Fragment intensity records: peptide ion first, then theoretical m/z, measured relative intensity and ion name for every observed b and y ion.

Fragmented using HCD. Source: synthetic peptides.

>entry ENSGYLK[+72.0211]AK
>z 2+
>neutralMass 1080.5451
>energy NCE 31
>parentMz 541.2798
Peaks
m/z 147.113 (36) <y1>
m/z 218.150 (54) <y2>
m/z 244.093 (20) <b2>
m/z 331.125 (2) <b3>
m/z 347.710 (7) <y5^2+>
m/z 388.146 (1) <b4>
m/z 418.266 (79) <y3>
m/z 419.737 (3) <y7^2+>
m/z 476.759 (1) <y8^2+>
m/z 531.350 (100) <y4>
m/z 551.210 (1) <b5>
m/z 664.294 (1) <b6>
m/z 694.413 (38) <y5>
m/z 751.435 (44) <y6>
m/z 838.467 (56) <y7>
m/z 864.410 (1) <b7>
m/z 952.510 (4) <y8>
END

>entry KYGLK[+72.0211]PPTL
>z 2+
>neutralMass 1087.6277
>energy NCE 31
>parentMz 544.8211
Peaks
m/z 132.102 (24) <y1>
m/z 233.150 (15) <y2>
m/z 292.166 (4) <b2>
m/z 330.202 (17) <y3>
m/z 331.697 (5) <b5^2+>
m/z 349.187 (17) <b3>
m/z 380.224 (16) <b6^2+>
m/z 399.242 (5) <y7^2+>
m/z 427.255 (100) <y4>
m/z 462.271 (16) <b4>
m/z 479.274 (29) <b8^2+>
m/z 627.371 (3) <y5>
m/z 662.387 (85) <b5>
m/z 759.440 (22) <b6>
m/z 856.493 (2) <b7>
m/z 957.540 (21) <b8>
END

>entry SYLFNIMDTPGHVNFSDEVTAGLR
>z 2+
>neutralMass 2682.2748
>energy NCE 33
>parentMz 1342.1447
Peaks
m/z 175.119 (18) <y1>
m/z 251.103 (66) <b2>
m/z 288.203 (2) <y2>
m/z 345.224 (12) <y3>
m/z 364.187 (61) <b3>
m/z 416.262 (12) <y4>
m/z 511.255 (11) <b4>
m/z 517.309 (16) <y5>
m/z 616.378 (18) <y6>
m/z 625.298 (16) <b5>
m/z 722.863 (8) <y13^2+>
m/z 738.382 (18) <b6>
m/z 745.420 (57) <y7>
m/z 751.373 (2) <y14^2+>
m/z 799.900 (20) <y15^2+>
m/z 850.424 (10) <y16^2+>
m/z 860.447 (10) <y8>
m/z 947.479 (22) <y9>
m/z 973.457 (5) <y18^2+>
m/z 984.450 (2) <b8>
m/z 1029.999 (2) <y19^2+>
m/z 1085.497 (2) <b9>
m/z 1087.021 (3) <y20^2+>
m/z 1094.548 (21) <y10>
m/z 1160.555 (4) <y21^2+>
m/z 1208.591 (63) <y11>
m/z 1307.659 (44) <y12>
m/z 1376.630 (5) <b12>
m/z 1444.718 (15) <y13>
m/z 1475.699 (2) <b13>
m/z 1501.739 (18) <y14>
m/z 1598.792 (100) <y15>
m/z 1699.840 (25) <y16>
m/z 1814.867 (19) <y17>
m/z 1938.869 (3) <b17>
m/z 1945.907 (21) <y18>
END

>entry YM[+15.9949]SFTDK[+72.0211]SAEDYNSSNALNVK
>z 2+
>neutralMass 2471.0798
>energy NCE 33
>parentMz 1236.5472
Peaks
m/z 147.113 (46) <y1>
m/z 246.181 (30) <y2>
m/z 311.106 (100) <b2>
m/z 360.224 (60) <y3>
m/z 398.138 (33) <b3>
m/z 473.308 (25) <y4>
m/z 544.345 (31) <y5>
m/z 832.452 (47) <y8>
m/z 1109.559 (47) <y10>
m/z 1353.628 (25) <y12>
m/z 1424.665 (54) <y13>
m/z 1511.697 (59) <y14>
END

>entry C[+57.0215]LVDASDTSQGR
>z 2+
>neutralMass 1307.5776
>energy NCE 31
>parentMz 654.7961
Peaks
m/z 175.119 (74) <y1>
m/z 232.140 (7) <y2>
m/z 274.122 (65) <b2>
m/z 332.156 (5) <y6^2+>
m/z 360.199 (3) <y3>
m/z 373.190 (25) <b3>
m/z 375.672 (5) <y7^2+>
m/z 447.231 (7) <y4>
m/z 488.217 (7) <b4>
m/z 518.239 (4) <y10^2+>
m/z 548.279 (29) <y5>
m/z 646.286 (6) <b6>
m/z 663.306 (27) <y6>
m/z 750.338 (100) <y7>
m/z 821.375 (37) <y8>
m/z 936.402 (57) <y9>
m/z 1035.470 (75) <y10>
m/z 1148.554 (4) <y11>
END